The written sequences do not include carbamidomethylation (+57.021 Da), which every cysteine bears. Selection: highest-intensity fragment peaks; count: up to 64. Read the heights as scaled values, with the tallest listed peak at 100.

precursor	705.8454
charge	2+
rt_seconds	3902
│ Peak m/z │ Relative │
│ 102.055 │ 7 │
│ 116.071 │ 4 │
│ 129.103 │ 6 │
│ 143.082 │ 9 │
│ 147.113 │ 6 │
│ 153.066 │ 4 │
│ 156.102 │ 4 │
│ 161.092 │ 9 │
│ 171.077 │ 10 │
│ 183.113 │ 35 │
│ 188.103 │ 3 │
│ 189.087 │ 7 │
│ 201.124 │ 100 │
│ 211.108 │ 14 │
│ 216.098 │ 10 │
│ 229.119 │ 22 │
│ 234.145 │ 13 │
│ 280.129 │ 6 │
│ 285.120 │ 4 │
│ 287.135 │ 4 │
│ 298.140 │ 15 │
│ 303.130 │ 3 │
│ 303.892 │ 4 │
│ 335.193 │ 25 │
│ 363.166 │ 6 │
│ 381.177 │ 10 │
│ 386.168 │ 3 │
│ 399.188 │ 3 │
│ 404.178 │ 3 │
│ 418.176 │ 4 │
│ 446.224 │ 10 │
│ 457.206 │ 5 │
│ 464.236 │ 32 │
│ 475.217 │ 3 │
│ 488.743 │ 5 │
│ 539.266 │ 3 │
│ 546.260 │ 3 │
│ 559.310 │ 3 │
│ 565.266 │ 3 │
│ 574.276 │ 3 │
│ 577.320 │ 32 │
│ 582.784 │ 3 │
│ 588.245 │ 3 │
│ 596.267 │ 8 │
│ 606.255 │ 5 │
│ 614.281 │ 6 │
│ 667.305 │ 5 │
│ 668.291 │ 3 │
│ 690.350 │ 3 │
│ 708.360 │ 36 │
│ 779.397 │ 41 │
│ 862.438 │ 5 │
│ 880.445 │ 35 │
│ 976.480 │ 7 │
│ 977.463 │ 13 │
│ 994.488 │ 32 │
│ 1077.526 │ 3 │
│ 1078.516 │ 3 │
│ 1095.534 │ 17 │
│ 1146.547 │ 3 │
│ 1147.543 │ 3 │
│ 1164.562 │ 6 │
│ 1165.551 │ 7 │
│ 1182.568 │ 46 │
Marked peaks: 102.055 -> a1 | 129.103 -> y1-H2O | 147.113 -> y1 | 161.092 -> internal-ST-CO | 171.077 -> internal-ST-H2O | 188.103 -> internal-TN-CO | 189.087 -> internal-ST | 201.124 -> a2 | 211.108 -> b2-H2O | 216.098 -> internal-TN | 229.119 -> b2 | 234.145 -> y2 | 285.120 -> internal-STN-H2O | 287.135 -> internal-NTA | 298.140 -> b3-H2O | 303.130 -> internal-STN | 335.193 -> y3 | 399.188 -> b4-H2O | 404.178 -> internal-STNT | 418.176 -> internal-NTAM | 446.224 -> y4-H2O | 464.236 -> y4 | 488.743 -> y9-H2O²⁺ | 539.266 -> y10-H2O²⁺ | 559.310 -> y5-H2O | 577.320 -> y5 | 582.784 -> y11-H2O²⁺ | 614.281 -> b6-H2O | 690.350 -> y6-H2O | 708.360 -> y6 | 779.397 -> y7 | 862.438 -> y8-H2O | 880.445 -> y8 | 976.480 -> y9-H2O | 977.463 -> y9-NH3 | 994.488 -> y9 | 1077.526 -> y10-H2O | 1078.516 -> y10-NH3 | 1095.534 -> y10 | 1164.562 -> y11-H2O | 1165.551 -> y11-NH3 | 1182.568 -> y11
First choice: EVSTNTAMIQ[+0.9840]TSK (99%)
Modifications: deamidation on Q10; Molecular formula: C57H99N15O24S; Monoisotopic mass: 1409.6708 Da; Mass error: +3.9 ppm; Intensity explained: 82%; Protein's organism: Homo sapiens; Observed mass: 1409.676 Da; Residues whose order the peaks leave open: E1-V2

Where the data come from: The material is from Homo sapiens. The sample: material: stimulated saliva; extract: LysC and trypsin digest; method: nano-LC C18 reversed phase, Q Exactive HF, top12 DDA HCD. The protease here was trypsin. The fragments were produced by HCD.